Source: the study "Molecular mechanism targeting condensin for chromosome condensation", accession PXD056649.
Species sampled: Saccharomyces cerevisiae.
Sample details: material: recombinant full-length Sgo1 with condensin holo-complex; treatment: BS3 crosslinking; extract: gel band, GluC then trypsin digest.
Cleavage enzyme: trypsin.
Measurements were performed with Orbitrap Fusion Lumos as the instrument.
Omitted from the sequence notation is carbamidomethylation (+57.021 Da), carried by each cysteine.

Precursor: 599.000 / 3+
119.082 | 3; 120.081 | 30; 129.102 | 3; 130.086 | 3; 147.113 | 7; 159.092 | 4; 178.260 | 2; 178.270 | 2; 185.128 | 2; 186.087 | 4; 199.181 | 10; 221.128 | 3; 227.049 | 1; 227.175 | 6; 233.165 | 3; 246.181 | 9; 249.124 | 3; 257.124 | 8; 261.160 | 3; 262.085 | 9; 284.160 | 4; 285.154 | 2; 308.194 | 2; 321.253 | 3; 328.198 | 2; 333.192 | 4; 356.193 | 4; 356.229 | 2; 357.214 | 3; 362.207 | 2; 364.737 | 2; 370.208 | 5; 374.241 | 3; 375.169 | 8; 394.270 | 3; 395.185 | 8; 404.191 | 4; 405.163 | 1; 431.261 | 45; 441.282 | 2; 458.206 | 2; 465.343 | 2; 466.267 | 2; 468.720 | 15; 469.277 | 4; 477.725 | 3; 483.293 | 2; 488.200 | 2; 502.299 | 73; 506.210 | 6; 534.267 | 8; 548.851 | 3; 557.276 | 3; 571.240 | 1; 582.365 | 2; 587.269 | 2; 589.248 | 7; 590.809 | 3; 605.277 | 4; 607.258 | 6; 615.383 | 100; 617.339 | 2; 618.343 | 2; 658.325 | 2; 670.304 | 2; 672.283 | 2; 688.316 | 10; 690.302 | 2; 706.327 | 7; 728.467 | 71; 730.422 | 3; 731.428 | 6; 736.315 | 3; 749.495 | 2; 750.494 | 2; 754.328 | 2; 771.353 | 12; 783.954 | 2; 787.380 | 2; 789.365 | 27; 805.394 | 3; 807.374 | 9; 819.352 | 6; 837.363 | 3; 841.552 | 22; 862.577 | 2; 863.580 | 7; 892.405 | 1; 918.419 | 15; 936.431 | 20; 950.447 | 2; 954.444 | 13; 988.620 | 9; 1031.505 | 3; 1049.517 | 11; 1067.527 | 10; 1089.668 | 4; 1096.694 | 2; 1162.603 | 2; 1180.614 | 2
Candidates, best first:
#1 TCLMTVTFLILAGQVK [very strong]
Modifications: only the fixed ones
Chemical formula: C81H139N19O22S2
Backbone bonds with an ion: 14 of 15
Neutral mass: 1793.978 Da
Order not fixed by the main ion series: T1-C2
Matched peaks:
120.081 imm F
129.102 y1-H2O
130.086 y1-NH3
147.113 y1
185.128 int(LA)
186.087 int(GQ)
199.181 int(LI-CO)
221.128 int(TF-CO)
227.175 int(LI)
233.165 int(FL-CO)
246.181 y2
249.124 int(TF)
257.124 int(AGQ)
261.160 int(FL)
262.085 b2
285.154 int(GQV)
308.194 y6++
356.193 int(AGQV)
356.229 y3-H2O
357.214 y3-NH3
362.207 int(TFL)
364.737 y7++
370.208 int(LAGQ)
374.241 y3
375.169 b3
405.163 int(CLM)
431.261 y4
488.200 b4-H2O
502.299 y5
506.210 b4
589.248 b5-H2O
607.258 b5
615.383 y6
688.316 b6-H2O
706.327 b6
728.467 y7
789.365 b7-H2O
807.374 b7
841.552 y8
936.431 b8-H2O
954.444 b8
988.620 y9
1049.517 b9-H2O
1067.527 b9
1089.668 y10
1162.603 b10-H2O
1180.614 b10